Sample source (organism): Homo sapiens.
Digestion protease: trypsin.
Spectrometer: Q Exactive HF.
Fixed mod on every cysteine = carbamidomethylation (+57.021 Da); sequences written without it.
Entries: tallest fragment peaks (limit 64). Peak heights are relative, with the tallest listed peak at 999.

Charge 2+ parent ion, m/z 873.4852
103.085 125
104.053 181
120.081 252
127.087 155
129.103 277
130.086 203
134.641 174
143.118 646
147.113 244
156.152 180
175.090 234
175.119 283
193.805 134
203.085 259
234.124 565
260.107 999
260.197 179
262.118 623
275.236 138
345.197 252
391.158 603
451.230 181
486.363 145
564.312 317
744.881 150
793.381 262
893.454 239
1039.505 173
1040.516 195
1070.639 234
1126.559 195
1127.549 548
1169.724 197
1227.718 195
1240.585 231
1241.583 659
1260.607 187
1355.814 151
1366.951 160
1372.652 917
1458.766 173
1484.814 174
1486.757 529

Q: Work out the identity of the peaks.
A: y1 (147.11), y2 (260.20), y4 (486.36), y9 (1070.64), y10 (1169.72), y11 (1355.81), b2 (262.12), b3 (391.16), b10 (1260.61), b12 (1486.76), y1-H2O (129.10), y1-NH3 (130.09), a2 (234.12), a12 (1458.77), F immonium (120.08)

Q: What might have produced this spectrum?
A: NFEWVAERVELLLK (prob. 99%)

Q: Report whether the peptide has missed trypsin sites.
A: 1 missed, following R8.

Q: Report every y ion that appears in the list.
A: y1, y2, y4, y9, y10 and y11.